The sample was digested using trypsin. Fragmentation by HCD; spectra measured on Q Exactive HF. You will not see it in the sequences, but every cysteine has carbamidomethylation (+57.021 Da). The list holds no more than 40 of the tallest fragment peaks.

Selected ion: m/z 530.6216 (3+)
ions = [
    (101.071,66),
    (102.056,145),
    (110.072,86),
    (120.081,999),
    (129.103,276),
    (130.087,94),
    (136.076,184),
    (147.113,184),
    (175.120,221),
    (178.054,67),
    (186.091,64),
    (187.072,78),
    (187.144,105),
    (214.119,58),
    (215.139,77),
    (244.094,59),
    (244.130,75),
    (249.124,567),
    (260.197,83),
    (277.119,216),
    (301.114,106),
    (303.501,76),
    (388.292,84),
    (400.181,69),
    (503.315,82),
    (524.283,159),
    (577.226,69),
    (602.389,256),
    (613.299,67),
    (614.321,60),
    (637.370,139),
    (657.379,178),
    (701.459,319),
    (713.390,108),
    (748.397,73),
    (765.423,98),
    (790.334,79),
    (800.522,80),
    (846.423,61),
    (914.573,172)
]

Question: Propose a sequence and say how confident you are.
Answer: {"FEGGGEVNVVVDKIK": "90%"}

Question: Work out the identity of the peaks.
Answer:
* 102.056 = E immonium
* 120.081 = F immonium
* 129.103 = y1-H2O
* 130.087 = y1-NH3
* 147.113 = y1
* 187.072 = int(EG)
* 214.119 = int(VN)
* 244.094 = int(EGG)
* 244.130 = int(DK)
* 249.124 = a2
* 260.197 = y2
* 277.119 = b2
* 301.114 = int(EGGG)
* 388.292 = y3
* 400.181 = int(GEVN)
* 503.315 = y4
* 577.226 = b6
* 602.389 = y5
* 657.379 = y13 2+
* 701.459 = y6
* 713.390 = y14-NH3 2+
* 790.334 = b8
* 800.522 = y7
* 914.573 = y8

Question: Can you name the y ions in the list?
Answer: y1, y2, y3, y4, y5, y6, y7, y8 and y13.

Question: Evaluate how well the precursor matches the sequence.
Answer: Computed m/z 530.6226, giving -1.9 ppm error.

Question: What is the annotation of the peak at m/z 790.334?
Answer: Assignment for m/z 790.334: b8, i.e. the first 8 residues (FEGGGEVN), charge 1+.

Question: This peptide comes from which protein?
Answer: M20/M25/M40 family metallo-hydrolase (KB449_10465, A0ABT6TEX2, Cohnella hashimotonis), residues 233 to 247.